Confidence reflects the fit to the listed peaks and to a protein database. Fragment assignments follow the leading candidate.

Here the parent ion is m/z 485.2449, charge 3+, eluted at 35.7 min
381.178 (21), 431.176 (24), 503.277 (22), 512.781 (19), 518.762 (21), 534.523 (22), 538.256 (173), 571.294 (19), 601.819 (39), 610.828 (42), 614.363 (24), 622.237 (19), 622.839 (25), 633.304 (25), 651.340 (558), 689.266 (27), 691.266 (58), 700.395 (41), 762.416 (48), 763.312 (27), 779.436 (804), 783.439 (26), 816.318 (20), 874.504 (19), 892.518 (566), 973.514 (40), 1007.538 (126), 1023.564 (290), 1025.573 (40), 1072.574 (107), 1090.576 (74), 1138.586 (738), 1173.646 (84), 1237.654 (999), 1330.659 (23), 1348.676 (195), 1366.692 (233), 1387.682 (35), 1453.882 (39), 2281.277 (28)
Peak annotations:
y_4: 538.256
y_5 +I: 651.340
y_6 +K: 779.436
y_7 +L: 892.518
y_8 +M: 1023.564
y_9 +D: 1138.586
y_10 +V: 1237.654
y_11 +E: 1366.692
b_4: 431.176
b_9: 1072.574
y_6-NH3: 762.416
y_7-H2O: 874.504
y_8-H2O 2+: 503.277
y_11-H2O: 1348.676
Possible peptides:
1. SEVDMLKIRSEF	confident
PTMs: none
Molecular formula: C63H104N16O21S
Calculated mass: 1452.7283 Da
Error: -10.6 ppm
Intensity explained: 83%
Cleavages seen: 9 of 11
Precursor neutral mass: 1452.713 Da
Order not fixed by the main ion series: S10-F12

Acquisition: The sample analysed here came from Homo sapiens. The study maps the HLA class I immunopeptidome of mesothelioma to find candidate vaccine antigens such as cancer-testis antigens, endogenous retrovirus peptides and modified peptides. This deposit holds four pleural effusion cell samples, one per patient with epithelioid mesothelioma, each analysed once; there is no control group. Experimental condition: material: pleural effusion cells; clinical group: epithelioid malignant pleural mesothelioma; extract: HLA class I peptides (W6/32 immunoprecipitation). The samples were not digested with a protease. MS used: Bruker Daltonics timsTOF series.